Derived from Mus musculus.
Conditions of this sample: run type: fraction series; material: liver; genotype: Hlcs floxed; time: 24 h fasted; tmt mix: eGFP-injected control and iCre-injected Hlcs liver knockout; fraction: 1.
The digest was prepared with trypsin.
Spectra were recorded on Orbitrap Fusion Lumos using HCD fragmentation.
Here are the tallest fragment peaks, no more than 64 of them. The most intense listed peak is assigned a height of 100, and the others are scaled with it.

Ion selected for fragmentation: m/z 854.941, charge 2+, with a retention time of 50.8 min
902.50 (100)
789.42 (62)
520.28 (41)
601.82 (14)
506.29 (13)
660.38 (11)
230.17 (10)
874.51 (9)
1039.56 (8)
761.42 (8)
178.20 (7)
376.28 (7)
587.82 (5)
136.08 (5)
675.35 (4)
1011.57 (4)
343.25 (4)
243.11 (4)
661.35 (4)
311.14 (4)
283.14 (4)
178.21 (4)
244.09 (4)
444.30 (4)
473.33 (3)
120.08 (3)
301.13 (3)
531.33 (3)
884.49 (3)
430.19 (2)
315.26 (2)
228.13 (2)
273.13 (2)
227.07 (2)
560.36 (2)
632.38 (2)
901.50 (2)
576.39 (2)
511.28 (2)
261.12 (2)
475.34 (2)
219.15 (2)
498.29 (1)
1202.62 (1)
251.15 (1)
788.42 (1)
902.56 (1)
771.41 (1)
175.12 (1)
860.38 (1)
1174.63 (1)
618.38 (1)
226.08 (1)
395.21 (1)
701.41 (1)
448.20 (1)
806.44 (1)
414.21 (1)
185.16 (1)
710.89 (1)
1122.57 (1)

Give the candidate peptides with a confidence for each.
[TMT6plex]-ITSEELHYFVQN
How sure: near certain, 99%

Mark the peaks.
261.12  y2
343.25  b1
444.30  b2
531.33  b3
660.38  b4
789.42  b5
902.50  b6
1039.56  b7
520.28  b7(2+)
1202.62  b8
601.82  b8(2+)
675.35  b9(2+)
243.11  y2-H2O
244.09  y2-NH3
771.41  b5-H2O
884.49  b6-H2O
511.28  b7-H2O(2+)
315.26  a1
632.38  a4
761.42  a5
874.51  a6
1011.57  a7
1174.63  a8
228.13  int VQ
251.15  int LH
273.13  int HY-CO
283.14  int YF-CO
301.13  int HY
311.14  int YF
414.21  int LHY
448.20  int HYF
120.08  imm F
136.08  imm Y
230.17  cleaved tag

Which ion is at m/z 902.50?
m/z 902.50 is b6: the first 6 residues (ITSEEL), charge 1+.

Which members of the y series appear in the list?
y2.